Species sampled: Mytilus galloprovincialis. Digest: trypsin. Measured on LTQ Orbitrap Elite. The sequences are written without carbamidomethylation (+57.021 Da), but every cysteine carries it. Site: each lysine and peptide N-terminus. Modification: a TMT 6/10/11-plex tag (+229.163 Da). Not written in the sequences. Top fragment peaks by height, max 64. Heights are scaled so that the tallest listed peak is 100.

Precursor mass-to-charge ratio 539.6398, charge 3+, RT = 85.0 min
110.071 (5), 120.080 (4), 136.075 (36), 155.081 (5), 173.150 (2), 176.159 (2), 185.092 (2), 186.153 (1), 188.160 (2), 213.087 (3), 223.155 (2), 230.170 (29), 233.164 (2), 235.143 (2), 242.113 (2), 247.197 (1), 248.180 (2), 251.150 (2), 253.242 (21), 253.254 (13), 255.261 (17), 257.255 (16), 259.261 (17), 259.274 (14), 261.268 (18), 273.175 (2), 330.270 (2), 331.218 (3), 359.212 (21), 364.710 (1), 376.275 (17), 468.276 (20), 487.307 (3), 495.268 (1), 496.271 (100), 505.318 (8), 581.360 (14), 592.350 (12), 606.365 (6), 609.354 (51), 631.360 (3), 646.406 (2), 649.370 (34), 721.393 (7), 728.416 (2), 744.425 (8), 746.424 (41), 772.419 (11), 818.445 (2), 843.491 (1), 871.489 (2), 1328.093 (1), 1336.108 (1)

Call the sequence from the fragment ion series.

From precursor m/z 539.6398 and charge 3+, the neutral mass comes to 1615.898 Da.

y ladder from the C-terminus, baseline water + proton = 19.018:
y1 376.275: +357.257 = K(+229.16)
y2 505.318: +129.043 = E
y3 592.350: +87.032 = S
y4 649.370: +57.020 = G
y5 746.424: +97.054 = P
Intact peptide (MH+) less the final y ion: 870.48 = a gap, left open

b series (read from the N-terminus; start 1.007, a proton):
b1 359.212: +358.205 = E with the terminal +229.16
b2 496.271: +137.059 = H
b3 609.354: +113.083 = L/I
b4 772.419: +163.065 = Y
b5 871.489: +99.070 = V

For the matched peptide, EHLYVPGSEK, the calculated mass is 1615.898 Da. These steps cannot tell L from I.

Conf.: 0.99
Peak annotations: 110.071 = imm. H | 136.075 = imm. Y | 155.081 = int PG | 223.155 = int HL-CO | 230.170 = intact tag | 242.113 = int PGS | 251.150 = int HL | 331.218 = a1+ | 359.212 = b1+ | 364.710 = y5-H2O++ | 376.275 = y1+ | 468.276 = a2+ | 487.307 = y2-H2O+ | 496.271 = b2+ | 505.318 = y2+ | 581.360 = a3+ | 592.350 = y3+ | 609.354 = b3+ | 631.360 = y4-H2O+ | 649.370 = y4+ | 728.416 = y5-H2O+ | 744.425 = a4+ | 746.424 = y5+ | 772.419 = b4+ | 843.491 = a5+ | 871.489 = b5+